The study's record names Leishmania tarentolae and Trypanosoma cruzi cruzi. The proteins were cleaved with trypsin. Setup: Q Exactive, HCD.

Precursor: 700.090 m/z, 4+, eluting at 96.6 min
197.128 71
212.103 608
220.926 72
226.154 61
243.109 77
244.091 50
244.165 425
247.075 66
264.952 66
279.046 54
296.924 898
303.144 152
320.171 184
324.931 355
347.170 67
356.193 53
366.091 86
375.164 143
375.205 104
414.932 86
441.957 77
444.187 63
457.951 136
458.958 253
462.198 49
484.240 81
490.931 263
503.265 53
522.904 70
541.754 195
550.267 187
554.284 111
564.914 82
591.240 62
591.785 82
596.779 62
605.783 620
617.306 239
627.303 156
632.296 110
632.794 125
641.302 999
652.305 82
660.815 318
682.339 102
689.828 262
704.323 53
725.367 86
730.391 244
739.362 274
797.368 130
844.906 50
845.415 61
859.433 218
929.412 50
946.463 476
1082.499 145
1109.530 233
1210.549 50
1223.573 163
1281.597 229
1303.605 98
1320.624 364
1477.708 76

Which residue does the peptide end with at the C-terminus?
Lysine, i.e. K.

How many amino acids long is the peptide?
It has 24 residues.

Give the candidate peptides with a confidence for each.
- YRPHQN(deam)GIDQAPVPNYSEINQMPK, confident, 98%

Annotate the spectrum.
244.165: y2; 375.205: y3; 503.265: y4; 617.306: y5; 730.391: y6; 859.433: y7; 946.463: y8; 1109.530: y9; 1223.573: y10; 1320.624: y11; 660.815: y11++; 320.171: b2; 554.284: b4; 682.339: b5; 797.368: b6; 484.240: b8++; 1082.499: b9; 541.754: b9++; 1210.549: b10; 605.783: b10++; 1281.597: b11; 641.302: b11++; 689.828: b12++; 1477.708: b13; 739.362: b13++; 844.906: b15++; 226.154: y2-H2O; 1303.605: y11-NH3; 652.305: y11-NH3++; 303.144: b2-NH3; 596.779: b10-H2O++; 632.296: b11-H2O++; 632.794: b11-NH3++; 197.128: internal PV; 212.103: internal PN; 243.109: internal NQ; 244.091: internal QN(deam); 356.193: internal INQ; 375.164: internal PNY; 462.198: internal PNYS; 591.240: internal PNYSE; 704.323: internal PNYSEI; 845.415: b15++ isotope

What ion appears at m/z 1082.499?
Assignment for m/z 1082.499: b9, i.e. the first 9 residues (YRPHQNGID), charge 1+.

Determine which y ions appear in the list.
y2, y3, y4, y5, y6, y7, y8, y9, y10 and y11.